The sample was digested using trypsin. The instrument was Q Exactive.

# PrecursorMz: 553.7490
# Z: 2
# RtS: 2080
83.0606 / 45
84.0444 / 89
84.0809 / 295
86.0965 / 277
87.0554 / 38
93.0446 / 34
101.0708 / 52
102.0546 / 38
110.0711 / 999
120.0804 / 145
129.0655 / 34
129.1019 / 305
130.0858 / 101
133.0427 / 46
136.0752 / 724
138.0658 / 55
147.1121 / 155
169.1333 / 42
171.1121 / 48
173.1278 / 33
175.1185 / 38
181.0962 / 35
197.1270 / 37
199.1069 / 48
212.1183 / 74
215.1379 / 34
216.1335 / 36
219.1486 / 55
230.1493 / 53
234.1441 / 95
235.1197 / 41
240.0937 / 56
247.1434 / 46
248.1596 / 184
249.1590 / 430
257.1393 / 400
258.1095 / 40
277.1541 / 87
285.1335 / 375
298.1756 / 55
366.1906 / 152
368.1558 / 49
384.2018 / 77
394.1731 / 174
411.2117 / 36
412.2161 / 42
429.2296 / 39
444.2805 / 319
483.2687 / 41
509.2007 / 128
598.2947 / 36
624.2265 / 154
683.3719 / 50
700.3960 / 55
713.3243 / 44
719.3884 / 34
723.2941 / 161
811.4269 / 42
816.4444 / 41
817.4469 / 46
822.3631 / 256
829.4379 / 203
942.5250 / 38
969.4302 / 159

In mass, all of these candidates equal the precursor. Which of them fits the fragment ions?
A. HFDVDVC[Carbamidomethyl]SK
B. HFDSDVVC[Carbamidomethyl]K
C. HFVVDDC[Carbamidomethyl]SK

Choice C (HFVVDDC[Carbamidomethyl]SK).

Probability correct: 99%
Annotation: 110.0711: imm. H | 257.1393: a2 | 285.1335: b2 | 129.1019: y1-H2O | 84.0809: imm. K-NH3 | 822.3631: y7 | 394.1731: y3 | 723.2941: y6 | 969.4302: y8 | 147.1121: y1 | 624.2265: y5 | 366.1906: b3-H2O | 120.0804: imm. F | 509.2007: y4 | 130.0858: y1-NH3 | 234.1441: y2 | 384.2018: b3 | 219.1486: internal FV-CO | 133.0427: imm. C(cam) | 247.1434: internal FV | 713.3243: b6 | 483.2687: b4 | 598.2947: b5 | 216.1335: y2-H2O
Probable second peptide in the scan: YLEQQPVTK, charge 2, m/z 553.30; its peaks: 248.1596: y2 | 277.1541: b2 | 444.2805: y4 | 700.3960: y6 | 829.4379: y7 | 942.5250: y8